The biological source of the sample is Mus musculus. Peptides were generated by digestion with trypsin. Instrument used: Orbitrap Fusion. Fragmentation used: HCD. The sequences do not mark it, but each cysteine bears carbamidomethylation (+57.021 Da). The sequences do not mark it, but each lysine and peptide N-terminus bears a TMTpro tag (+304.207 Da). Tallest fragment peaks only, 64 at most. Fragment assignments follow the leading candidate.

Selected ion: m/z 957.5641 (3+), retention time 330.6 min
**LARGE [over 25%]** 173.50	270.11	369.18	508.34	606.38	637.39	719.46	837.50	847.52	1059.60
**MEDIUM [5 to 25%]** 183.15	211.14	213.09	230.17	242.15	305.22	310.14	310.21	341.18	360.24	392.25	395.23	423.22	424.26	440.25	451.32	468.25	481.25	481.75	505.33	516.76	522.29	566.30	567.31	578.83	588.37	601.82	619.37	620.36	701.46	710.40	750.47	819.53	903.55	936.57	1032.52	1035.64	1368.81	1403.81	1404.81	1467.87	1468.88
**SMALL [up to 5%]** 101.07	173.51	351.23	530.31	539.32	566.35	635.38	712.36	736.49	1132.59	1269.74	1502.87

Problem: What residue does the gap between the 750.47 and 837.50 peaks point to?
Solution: Here the gap is 87.03, a match for serine (S) with its residue mass of 87.03.

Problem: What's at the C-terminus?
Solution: Lysine (K).

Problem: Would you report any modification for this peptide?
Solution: No reportable modification.

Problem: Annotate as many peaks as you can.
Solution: y1 (451.32); y2 (508.34); y3 (637.39); y4 (750.47); y5 (837.50); y6 (936.57); y7 (1035.64); y11 (1403.81); y12 (1502.87); b1 (392.25); b2 (505.33); b3 (606.38); b4 (719.46); b5 (847.52); b7 (1059.60); b9 (1269.74); b10 (1368.81); b11 (1467.87); y3-18 (619.37); y3-17 (620.36); b3-18 (588.37); b4-18 (701.46); a5 (819.53); internal PI-28 (183.15); internal PI (211.14); internal PD (213.09); internal IQ (242.15); internal PGD (270.11); internal PDP (310.14); internal PIV (310.21); internal VPGD (369.18); internal PDPI (423.22); internal TIQP (440.25); internal PGDVV (468.25); internal PDPIV (522.29); internal PGDVVV (567.31); Imm-Q (101.07); cleaved tag (305.22); y11 isotope (1404.81); b11 isotope (1468.88)

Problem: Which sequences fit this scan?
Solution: SLTIQPDPIVVPGDVVVSLEGK
Assignment confidence: confident
Lower-ranked matches: none close

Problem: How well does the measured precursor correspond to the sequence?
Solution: m/z (calc) = 957.5627; error = +1.5 ppm.

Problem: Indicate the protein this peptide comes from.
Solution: Ganglioside GM2 activator (Gm2a, Q60648), residues 50 to 71.

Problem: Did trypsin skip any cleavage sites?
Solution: No, none.